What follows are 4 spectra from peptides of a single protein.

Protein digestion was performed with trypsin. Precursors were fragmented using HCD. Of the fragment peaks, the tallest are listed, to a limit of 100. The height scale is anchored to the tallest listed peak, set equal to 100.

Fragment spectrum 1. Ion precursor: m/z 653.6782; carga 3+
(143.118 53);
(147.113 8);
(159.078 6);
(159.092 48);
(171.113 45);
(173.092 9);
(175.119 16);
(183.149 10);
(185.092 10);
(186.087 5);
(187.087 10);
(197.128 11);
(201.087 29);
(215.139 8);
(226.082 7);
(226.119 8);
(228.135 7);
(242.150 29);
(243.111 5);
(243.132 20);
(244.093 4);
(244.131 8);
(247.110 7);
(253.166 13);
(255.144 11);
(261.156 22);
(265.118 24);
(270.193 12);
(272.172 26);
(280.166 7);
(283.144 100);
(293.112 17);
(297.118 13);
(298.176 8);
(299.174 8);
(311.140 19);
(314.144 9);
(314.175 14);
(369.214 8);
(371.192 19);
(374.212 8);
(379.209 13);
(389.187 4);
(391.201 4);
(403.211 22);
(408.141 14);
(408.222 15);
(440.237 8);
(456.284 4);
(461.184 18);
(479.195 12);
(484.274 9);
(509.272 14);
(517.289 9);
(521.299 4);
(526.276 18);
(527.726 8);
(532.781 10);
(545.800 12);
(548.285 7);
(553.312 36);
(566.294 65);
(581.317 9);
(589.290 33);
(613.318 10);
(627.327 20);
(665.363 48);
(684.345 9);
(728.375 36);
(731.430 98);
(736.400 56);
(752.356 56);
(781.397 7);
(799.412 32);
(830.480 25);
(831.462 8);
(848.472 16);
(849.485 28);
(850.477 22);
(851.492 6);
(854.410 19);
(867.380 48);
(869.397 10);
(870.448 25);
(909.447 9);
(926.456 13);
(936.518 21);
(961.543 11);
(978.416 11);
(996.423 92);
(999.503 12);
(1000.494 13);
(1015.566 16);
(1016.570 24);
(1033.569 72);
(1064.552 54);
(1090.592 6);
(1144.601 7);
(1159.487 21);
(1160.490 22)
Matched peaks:
y1	147.113
y2	261.156
y3	408.222
y4	509.272
y5	566.294
y6	665.363
y7	736.400
y8	849.485
y9	936.518
y10	1033.569
y10²⁺	517.289
y11²⁺	581.317
b2	171.113
b3	242.150
b4	371.192
b5	484.274
b6	613.318
b9	926.456
y2-NH3	244.131
y3-NH3	391.201
y5-H2O	548.285
y8-H2O	831.462
y10-H2O	1015.566
y11-NH3	1144.601
a2	143.118
a5	456.284
internal-AVG	228.135
internal-PSL-H2O	280.166
internal-PSL	298.176
internal-ANQ	314.144
internal-PSLA	369.214
Top candidate: GLAELEANQPSLAVGTFNK [99%]

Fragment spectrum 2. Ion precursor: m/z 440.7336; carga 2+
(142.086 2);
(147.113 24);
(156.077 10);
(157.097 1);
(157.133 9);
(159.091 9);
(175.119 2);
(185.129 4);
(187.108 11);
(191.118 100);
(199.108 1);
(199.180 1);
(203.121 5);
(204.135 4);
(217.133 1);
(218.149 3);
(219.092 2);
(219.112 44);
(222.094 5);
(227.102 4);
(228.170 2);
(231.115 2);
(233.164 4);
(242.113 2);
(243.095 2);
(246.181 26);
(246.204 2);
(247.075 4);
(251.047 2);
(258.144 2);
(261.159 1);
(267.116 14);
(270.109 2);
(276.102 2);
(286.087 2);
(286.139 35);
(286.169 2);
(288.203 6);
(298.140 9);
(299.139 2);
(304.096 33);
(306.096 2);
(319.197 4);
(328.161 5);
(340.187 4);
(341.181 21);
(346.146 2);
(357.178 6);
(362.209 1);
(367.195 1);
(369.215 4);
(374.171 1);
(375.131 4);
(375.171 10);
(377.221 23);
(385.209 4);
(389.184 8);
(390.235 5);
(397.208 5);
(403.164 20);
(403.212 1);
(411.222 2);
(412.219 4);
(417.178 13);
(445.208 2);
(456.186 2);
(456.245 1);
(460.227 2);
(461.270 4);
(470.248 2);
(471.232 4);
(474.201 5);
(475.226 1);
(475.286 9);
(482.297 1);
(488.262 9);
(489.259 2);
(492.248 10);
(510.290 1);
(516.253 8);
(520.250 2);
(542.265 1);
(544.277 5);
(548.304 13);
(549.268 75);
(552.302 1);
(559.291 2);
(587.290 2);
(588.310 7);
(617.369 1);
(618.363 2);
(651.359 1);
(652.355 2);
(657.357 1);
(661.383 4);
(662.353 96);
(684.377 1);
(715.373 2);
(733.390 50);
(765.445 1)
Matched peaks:
y1	147.113
y2	246.181
y3	377.221
y4	492.248
y5	549.268
y6	662.353
y7	733.390
y7²⁺	367.195
b2	219.112
y2-H2O	228.170
y4-NH3	475.226
y7-H2O	715.373
a2	191.118
internal-AI-CO	157.133
internal-AI	185.129
internal-MV-CO	203.121
internal-MV	231.115
internal-DM	247.075
internal-IGD	286.139
internal-GDM	304.096
internal-DMV	346.146
internal-AIGD	357.178
internal-GDMV	403.164
internal-IGDM	417.178
Top candidate: FAIGDMVK [99%]

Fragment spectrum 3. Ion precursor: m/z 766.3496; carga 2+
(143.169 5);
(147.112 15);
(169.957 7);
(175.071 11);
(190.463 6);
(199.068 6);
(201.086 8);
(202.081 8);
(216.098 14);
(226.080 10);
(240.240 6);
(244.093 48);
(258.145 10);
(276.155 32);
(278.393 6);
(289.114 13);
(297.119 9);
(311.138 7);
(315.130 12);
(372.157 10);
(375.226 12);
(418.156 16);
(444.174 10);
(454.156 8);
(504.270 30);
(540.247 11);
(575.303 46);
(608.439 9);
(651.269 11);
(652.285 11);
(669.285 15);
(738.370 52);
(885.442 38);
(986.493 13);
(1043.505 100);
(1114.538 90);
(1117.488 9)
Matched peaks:
y1	147.112
y2	276.155
y3	375.226
y4	504.270
y5	575.303
y6	738.370
y7	885.442
y8	986.493
y9	1043.505
y10	1114.538
b2	175.071
b3	289.114
b4	418.156
y2-H2O	258.145
internal-EA	201.086
internal-SN	202.081
internal-NE-CO	216.098
internal-NE-H2O	226.080
internal-NE	244.093
internal-NEA-H2O	297.119
internal-FY	311.138
internal-NEA	315.130
Top candidate: SSNEAGTFYAEVEK [99%]

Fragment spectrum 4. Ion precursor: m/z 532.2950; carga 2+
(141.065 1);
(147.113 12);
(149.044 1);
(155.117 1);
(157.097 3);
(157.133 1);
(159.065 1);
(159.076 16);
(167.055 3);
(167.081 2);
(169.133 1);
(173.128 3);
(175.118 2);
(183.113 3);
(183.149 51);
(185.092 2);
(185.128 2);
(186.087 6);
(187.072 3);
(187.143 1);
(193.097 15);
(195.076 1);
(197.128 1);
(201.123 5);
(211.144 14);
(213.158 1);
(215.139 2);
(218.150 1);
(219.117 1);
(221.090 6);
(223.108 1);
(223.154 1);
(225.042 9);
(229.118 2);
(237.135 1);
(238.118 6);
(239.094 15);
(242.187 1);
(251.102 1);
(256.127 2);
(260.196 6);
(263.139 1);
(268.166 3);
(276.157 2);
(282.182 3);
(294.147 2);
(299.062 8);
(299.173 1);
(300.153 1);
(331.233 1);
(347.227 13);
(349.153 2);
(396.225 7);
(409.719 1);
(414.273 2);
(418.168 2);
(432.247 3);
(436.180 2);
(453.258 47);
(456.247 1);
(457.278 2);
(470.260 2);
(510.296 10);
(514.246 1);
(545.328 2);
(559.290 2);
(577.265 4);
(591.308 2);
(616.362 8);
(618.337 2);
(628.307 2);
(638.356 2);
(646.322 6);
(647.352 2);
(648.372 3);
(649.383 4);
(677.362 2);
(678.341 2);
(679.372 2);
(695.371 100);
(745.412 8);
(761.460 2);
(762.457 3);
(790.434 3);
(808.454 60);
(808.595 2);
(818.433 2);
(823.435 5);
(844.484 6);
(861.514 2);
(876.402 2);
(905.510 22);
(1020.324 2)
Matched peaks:
y1	147.113
y2	260.196
y3	347.227
y4	510.296
y5	638.356
y6	695.371
y7	808.454
y8	905.510
y8²⁺	453.258
b2	159.076
b3	256.127
y2-H2O	242.187
y6-H2O	677.362
y6-NH3	678.341
b2-H2O	141.065
b3-H2O	238.118
internal-SP-CO	157.097
internal-SP-H2O	167.081
internal-SL-CO	173.128
internal-SL-H2O	183.113
internal-PL-CO	183.149
internal-SP	185.092
internal-GQ	186.087
internal-SL	201.123
internal-PL	211.144
internal-YS-CO	223.108
internal-YS	251.102
internal-PLG	268.166
internal-LGQ	299.173
internal-GQY	349.153
internal-PLGQ	396.225
internal-GQYS	436.180
internal-PLGQY	559.290
internal-PLGQYS	646.322
Top candidate: ASPLGQYSLK [99%]
Likely interfering peptide: GYVEALGVEK (2+), giving b2 221.090, y2 276.157, y4 432.247, y5 545.328, y6 616.362, y7 745.412

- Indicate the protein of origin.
  Tetratricopeptide repeat protein (B9G79_14350, A0A1Z3NB19, Bdellovibrio bacteriovorus).

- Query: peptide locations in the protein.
  GLAELEANQPSLAVGTFNK (201-219), SSNEAGTFYAEVEK (349-362), ASPLGQYSLK (416-425), FAIGDMVK (436-443).

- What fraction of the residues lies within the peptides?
  51 of the 529 residues, or 10%.